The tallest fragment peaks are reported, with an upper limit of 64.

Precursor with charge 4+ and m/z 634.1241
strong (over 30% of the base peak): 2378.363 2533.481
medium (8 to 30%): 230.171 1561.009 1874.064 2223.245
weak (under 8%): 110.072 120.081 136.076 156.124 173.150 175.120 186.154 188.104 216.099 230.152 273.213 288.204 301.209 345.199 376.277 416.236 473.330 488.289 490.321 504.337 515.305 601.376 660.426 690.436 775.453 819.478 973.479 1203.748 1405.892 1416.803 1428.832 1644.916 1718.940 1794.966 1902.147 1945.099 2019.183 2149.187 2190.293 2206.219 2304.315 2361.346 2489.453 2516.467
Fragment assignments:
230.171: intact tag
345.199: b1
376.277: y1
416.236: b2
490.321: y2
515.305: b3
660.426: y4
775.453: y5
973.479: b8
1203.748: y7
1561.009: y8
1874.064: b12
1945.099: b13
2019.183: y13
2533.481: parent
Peptide candidates:
* [+229.1629]-DAVNTGADK[+229.1629]AK[+229.1629]DAVNK[+229.1629] (confidence 0.99)
Elemental formula: C98[13C]16H193N25[15N]4O34
Calculated monoisotopic mass: 2532.4683 Da
Matched intensity: 55%
Bond coverage: 10 of 15
Species: Cupriavidus necator
Neutral mass: 2532.467 Da

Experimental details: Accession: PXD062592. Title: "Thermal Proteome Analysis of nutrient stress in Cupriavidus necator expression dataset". This sample is of Cupriavidus necator H16 origin. Peptides were generated by digestion with trypsin. These spectra were measured on Q Exactive. Charge deconvolution was applied to those fragments whose charge was readable.